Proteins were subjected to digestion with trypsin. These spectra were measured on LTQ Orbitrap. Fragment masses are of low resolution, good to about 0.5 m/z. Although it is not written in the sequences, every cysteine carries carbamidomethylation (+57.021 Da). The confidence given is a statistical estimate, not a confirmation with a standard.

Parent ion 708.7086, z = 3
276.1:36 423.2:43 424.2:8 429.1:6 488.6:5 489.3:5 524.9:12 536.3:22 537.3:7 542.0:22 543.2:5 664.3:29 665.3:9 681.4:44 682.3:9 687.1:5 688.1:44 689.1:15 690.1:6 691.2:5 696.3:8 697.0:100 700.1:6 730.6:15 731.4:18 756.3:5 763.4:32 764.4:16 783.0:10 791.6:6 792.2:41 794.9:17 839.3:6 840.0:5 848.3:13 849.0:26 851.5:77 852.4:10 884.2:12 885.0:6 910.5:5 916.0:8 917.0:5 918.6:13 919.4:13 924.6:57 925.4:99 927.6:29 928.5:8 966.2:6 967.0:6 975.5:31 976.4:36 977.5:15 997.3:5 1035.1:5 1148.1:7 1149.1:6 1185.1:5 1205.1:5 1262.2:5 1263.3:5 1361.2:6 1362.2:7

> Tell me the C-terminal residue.
The residue is arginine (R).

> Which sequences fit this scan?
GNVSALYGSDAIGGVVQIFTR
Reliability: almost certain

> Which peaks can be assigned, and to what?
276.1 [y2] | 423.2 [y3] | 536.3 [y4] | 664.3 [y5] | 763.4 [y6] | 919.4 [y8] | 976.4 [y9] | 488.6 [y9^2] | 792.2 [y15^2] | 848.3 [y16^2] | 884.2 [y17^2] | 927.6 [y18^2] | 429.1 [b5] | 542.0 [b6] | 681.4 [b15^2] | 731.4 [b16^2] | 794.9 [b17^2] | 851.5 [b18^2] | 925.4 [b19^2] | 975.5 [b20^2] | 783.0 [y15-H2O^2] | 918.6 [y18-H2O^2] | 916.0 [b19-H2O^2] | 424.2 [y3+i] | 537.3 [y4+i] | 543.2 [b6+i] | 665.3 [y5+i] | 764.4 [y6+i] | 977.5 [y9+i]

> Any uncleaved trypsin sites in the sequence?
No missed sites.

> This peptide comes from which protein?
TonB-dependent receptor (DEE74_06625, A0AAW4Q3Z3, Ralstonia pickettii), residues 146 to 166 (shared; other genes: 3).

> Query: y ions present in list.
y2, y3, y4, y5, y6, y8, y9, y15, y16, y17 and y18.

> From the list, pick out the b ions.
b5, b6, b15, b16, b17, b18, b19 and b20.